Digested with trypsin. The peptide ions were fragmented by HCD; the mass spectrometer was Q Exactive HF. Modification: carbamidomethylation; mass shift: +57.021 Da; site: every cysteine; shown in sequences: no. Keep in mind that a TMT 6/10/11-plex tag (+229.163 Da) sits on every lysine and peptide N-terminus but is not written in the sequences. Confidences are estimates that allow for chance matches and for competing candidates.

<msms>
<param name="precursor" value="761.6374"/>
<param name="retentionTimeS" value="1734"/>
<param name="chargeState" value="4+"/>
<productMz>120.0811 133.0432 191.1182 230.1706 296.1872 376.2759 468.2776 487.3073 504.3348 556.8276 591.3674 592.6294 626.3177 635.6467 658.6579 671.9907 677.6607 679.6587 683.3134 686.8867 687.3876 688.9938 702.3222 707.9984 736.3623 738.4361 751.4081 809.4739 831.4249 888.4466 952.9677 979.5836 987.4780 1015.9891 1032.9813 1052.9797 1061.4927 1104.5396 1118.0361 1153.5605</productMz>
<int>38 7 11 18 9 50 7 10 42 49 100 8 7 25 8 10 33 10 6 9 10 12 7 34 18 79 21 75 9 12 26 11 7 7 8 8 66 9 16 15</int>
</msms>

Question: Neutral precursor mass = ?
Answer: 3042.520 Da [(m/z − 1.00728) × 4].

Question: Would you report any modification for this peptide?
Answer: None to report.

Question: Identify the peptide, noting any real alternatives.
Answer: THTGEKPYECNECGIAFSQK (99%)

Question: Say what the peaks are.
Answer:
ion	m/z
y3	591.3674
y4	738.4361
y5	809.4739
b14++	1061.4927
y1	376.2759
b6++	556.8276
y2	504.3348
immonium F	120.0811
b14+++	707.9984
b12++	952.9677
b12+++	635.6467
b9++	751.4081
whole tag	230.1706
b15++	1118.0361
b16++	1153.5605
b11++	888.4466
b13+++	688.9938
y7	979.5836
b8++ M+1	687.3876
y2-NH3	487.3073
b10++	831.4249
b8++	686.8867
y3++	296.1872
b13++	1032.9813
b11+++	592.6294
b14-NH3++	1052.9797
immonium C(cam)	133.0432
b2	468.2776
y9-NH3++	626.3177

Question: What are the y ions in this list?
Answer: y1, y2, y3, y4, y5 and y7.